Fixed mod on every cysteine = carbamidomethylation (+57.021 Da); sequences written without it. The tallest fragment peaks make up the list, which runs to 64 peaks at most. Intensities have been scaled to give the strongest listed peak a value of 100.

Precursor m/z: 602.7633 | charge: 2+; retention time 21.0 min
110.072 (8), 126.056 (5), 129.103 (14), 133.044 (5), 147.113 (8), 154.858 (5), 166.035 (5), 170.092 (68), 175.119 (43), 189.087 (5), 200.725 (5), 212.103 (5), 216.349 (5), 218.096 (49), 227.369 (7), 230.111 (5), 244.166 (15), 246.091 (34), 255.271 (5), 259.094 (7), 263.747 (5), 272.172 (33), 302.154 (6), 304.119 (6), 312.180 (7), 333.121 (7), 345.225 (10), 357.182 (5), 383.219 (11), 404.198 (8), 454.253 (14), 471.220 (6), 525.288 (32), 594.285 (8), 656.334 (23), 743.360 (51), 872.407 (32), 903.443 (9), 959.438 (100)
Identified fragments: y_1 at 175.119, y_2 at 312.180, y_3 at 383.219, y_4 at 454.253, y_5 at 525.288, y_6 at 656.334, y_7 at 743.360, y_8 at 872.407, y_9 at 959.438, b_2 at 246.091, b_3 at 333.121, y_9-H2O++ at 471.220, a_2 at 218.096, imm H at 110.072
Candidate sequences:
1. NMSESMAAAHR, probability 99%
Chemical formula: C46H77N17O17S2; Intensity explained: 62%; Bond coverage: 9 of 10; Source protein: NEDD4 family-interacting protein 2 (NDFIP2, Q9NV92); Taxon: Homo sapiens; Measured neutral mass: 1203.512 Da; Stretches of unproven order: N1-M2

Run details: Species of origin: Homo sapiens. Experimental condition: strain: ARPE-19; material: late endosomes; genotype: wild type. Proteins were subjected to digestion with trypsin. The instrument used was Q Exactive HF.